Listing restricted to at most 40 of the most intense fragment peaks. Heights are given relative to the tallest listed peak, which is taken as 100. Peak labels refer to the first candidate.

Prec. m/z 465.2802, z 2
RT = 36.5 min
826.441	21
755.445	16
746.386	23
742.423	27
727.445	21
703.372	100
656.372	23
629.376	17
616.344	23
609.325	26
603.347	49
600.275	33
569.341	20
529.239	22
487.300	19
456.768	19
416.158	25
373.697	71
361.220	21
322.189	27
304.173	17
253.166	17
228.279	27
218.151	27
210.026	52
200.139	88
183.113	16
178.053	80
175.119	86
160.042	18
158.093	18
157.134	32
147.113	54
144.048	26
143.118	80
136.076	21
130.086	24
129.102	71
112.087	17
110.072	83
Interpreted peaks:
ion	m/z
y1 +R	175.119
y3 +SV	361.220
y5 +IE	603.347
b4	569.341
b5 +S	656.372
b6 +V	755.445
y1-NH3	158.093
y6-NH3	742.423
a1	143.118
a6	727.445
precursor-NH3²⁺	456.768
R-NH3 immonium	112.087
Best candidate: [+57.0215]-LRIESVR (confidence 0.45)
Observed mass: 928.546 Da

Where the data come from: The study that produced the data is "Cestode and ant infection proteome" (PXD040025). The material is from Temnothorax nylanderi. The peptides come from proteins digested with trypsin. MS/MS on Q Exactive HF, fragmentation by HCD.